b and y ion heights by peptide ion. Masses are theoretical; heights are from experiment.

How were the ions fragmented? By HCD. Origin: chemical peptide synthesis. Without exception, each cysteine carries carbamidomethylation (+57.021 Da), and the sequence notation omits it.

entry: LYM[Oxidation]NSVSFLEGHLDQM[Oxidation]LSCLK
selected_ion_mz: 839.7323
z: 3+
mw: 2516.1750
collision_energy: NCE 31
masses: [147.113, 277.155, 420.228, 424.190, 507.260, 659.318, 723.839, 780.381, 853.916, 895.438, 897.432, 946.966, 990.482, 1010.465, 1047.503, 1121.021, 1123.549, 1202.553, 1260.608, 1317.629, 1559.756]
heights: [28, 29, 9, 27, 13, 8, 14, 16, 27, 13, 100, 44, 54, 13, 94, 37, 31, 10, 14, 16, 11]
assignment: ["y1", "b2", "y3", "b3", "y4", "y11++", "y12++", "y13++", "y14++", "y7", "y15++", "y16++", "y17++", "y8", "y18++", "y19++", "y9", "y20++", "y10", "y11", "y13"]

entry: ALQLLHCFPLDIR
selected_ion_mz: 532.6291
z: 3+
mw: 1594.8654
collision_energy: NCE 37
masses: [175.119, 185.128, 288.203, 307.187, 313.187, 403.230, 426.271, 516.314, 529.266, 539.355, 585.808, 613.367, 642.350, 676.414, 706.379, 760.435, 836.445, 920.466, 983.513, 1057.525, 1170.609, 1283.693]
heights: [12, 12, 100, 3, 5, 5, 1, 4, 12, 1, 2, 27, 2, 1, 1, 14, 1, 22, 1, 10, 4, 1]
assignment: ["y1", "b2", "y2", "y5++", "b3", "y3", "b4", "y4", "y8++", "b5", "y9++", "y5", "y10++", "b6", "y11++", "y6", "b7", "y7", "b8", "y8", "y9", "y10"]

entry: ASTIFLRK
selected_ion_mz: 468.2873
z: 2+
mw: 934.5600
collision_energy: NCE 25
masses: [147.113, 159.076, 260.124, 282.187, 303.214, 338.729, 373.208, 389.253, 395.235, 416.298, 432.769, 520.277, 563.366, 676.450, 777.498, 789.462, 864.530]
heights: [5, 15, 13, 2, 7, 8, 5, 67, 1, 18, 46, 1, 100, 44, 33, 7, 6]
assignment: ["y1", "b2", "b3", "y4++", "y2", "y5++", "b4", "y6++", "b7++", "y3", "y7++", "b5", "y4", "y5", "y6", "b7", "y7"]

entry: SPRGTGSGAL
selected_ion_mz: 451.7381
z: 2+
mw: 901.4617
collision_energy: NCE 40
masses: [132.102, 185.092, 203.139, 341.193, 398.215, 499.262, 556.284, 643.316, 700.337, 771.374]
heights: [91, 3, 18, 13, 4, 3, 12, 13, 100, 27]
assignment: ["y1", "b2", "y2", "b3", "b4", "b5", "b6", "b7", "b8", "b9"]

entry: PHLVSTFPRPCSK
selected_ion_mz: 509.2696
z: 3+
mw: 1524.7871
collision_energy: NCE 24
masses: [147.113, 234.145, 235.119, 348.203, 372.695, 540.269, 589.803, 635.351, 646.345, 690.348, 714.874, 744.382, 891.451, 1079.530]
heights: [9, 1, 64, 6, 2, 17, 42, 4, 100, 4, 21, 14, 2, 8]
assignment: ["y1", "y2", "b2", "b3", "y6++", "y9++", "y10++", "b6", "y11++", "b12++", "y12++", "y6", "y7", "y9"]

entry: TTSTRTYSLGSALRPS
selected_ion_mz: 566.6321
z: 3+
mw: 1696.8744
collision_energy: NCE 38
masses: [106.050, 203.103, 272.166, 290.135, 359.204, 391.182, 472.288, 543.325, 547.283, 630.357, 648.331, 654.357, 687.378, 704.881, 748.397, 798.921, 800.462, 811.394, 887.495, 898.427, 1011.511, 1050.558, 1068.532, 1151.605]
heights: [14, 61, 3, 4, 14, 4, 31, 30, 10, 36, 7, 7, 100, 11, 73, 15, 12, 6, 12, 26, 3, 3, 3, 4]
assignment: ["y1", "y2", "y5++", "b3", "y3", "b4", "y4", "y5", "b5", "y6", "b6", "y12++", "y7", "y13++", "y14++", "y15++", "y8", "b7", "y9", "b8", "b9", "y10", "b10", "y11"]

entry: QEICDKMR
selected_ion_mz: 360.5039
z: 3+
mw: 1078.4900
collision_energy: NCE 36
masses: [175.119, 217.631, 275.144, 306.159, 355.160, 434.254, 549.281, 709.312]
heights: [100, 6, 6, 96, 34, 90, 49, 62]
assignment: ["y1", "y3++", "y4++", "y2", "y5++", "y3", "y4", "y5"]

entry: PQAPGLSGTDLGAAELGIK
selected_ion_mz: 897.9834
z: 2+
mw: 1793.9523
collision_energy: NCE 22
masses: [147.113, 226.119, 260.197, 297.156, 317.218, 430.302, 451.230, 559.345, 564.314, 630.382, 651.346, 708.367, 749.909, 758.441, 785.428, 809.415, 849.457, 871.525, 924.442, 986.552, 1037.526, 1144.621, 1165.585, 1231.653, 1344.737, 1401.758, 1498.811, 1569.848]
heights: [5, 40, 3, 100, 7, 6, 3, 3, 20, 3, 12, 2, 68, 9, 81, 4, 5, 14, 10, 4, 4, 13, 3, 22, 3, 3, 79, 16]
assignment: ["y1", "b2", "y2", "b3", "y3", "y4", "b5", "y5", "b6", "y6", "b7", "b8", "y16++", "y8", "y17++", "b9", "y18++", "y9", "b10", "y10", "b11", "y12", "b13", "y13", "y14", "y15", "y16", "y17"]

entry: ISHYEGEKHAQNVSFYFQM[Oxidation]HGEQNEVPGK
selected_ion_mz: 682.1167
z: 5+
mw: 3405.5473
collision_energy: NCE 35
masses: [147.113, 201.123, 204.134, 301.187, 338.182, 400.255, 427.539, 465.553, 501.246, 527.587, 529.298, 541.257, 547.765, 576.775, 621.283, 630.288, 640.805, 643.341, 685.312, 687.310, 697.826, 747.360, 758.846, 790.876, 816.352, 817.371, 840.378, 864.408, 864.410, 913.912, 957.464, 1094.522, 1152.543]
heights: [12, 5, 21, 100, 11, 8, 1, 2, 3, 1, 1, 1, 1, 2, 2, 4, 4, 2, 2, 1, 11, 4, 4, 3, 3, 1, 2, 3, 3, 1, 4, 2, 2]
assignment: ["y1", "b2", "y2", "y3", "b3", "y4", "b11+++", "b12+++", "b4", "b14+++", "y5", "b9++", "y10++", "b10++", "y11++", "b5", "b11++", "y6", "y12++", "b6", "b12++", "b13++", "y13++", "b14++", "b7", "b20+++", "y14++", "y22+++", "b15++", "y15++", "y9", "y10", "b10"]